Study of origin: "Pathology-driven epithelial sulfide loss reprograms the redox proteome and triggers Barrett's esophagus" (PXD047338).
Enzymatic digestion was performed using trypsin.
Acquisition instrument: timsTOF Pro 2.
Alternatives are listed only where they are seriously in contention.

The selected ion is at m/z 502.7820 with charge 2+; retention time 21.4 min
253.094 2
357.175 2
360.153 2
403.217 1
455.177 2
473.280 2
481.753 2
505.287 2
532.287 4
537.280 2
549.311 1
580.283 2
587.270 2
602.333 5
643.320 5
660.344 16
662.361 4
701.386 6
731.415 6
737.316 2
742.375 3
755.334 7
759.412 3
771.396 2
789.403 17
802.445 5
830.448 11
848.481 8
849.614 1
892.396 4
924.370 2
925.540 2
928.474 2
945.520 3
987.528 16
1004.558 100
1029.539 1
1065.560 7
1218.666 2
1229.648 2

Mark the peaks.
internal VEQ = 357.175, y4 = 473.280, b4 = 532.287, b5-NH3 = 643.320, b5 = 660.344, y6 = 701.386, a6 = 731.415, b6-NH3 = 742.375, b6 = 759.412, b7 = 830.448, precursor = 1004.558

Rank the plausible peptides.
RFVEQVAR
Assignment confidence: near certain

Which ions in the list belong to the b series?
b4, b5, b6 and b7.

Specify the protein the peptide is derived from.
Collagen alpha-2(VI) chain (COL6A2, P12110), residues 854 to 861.

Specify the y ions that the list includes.
y4 and y6.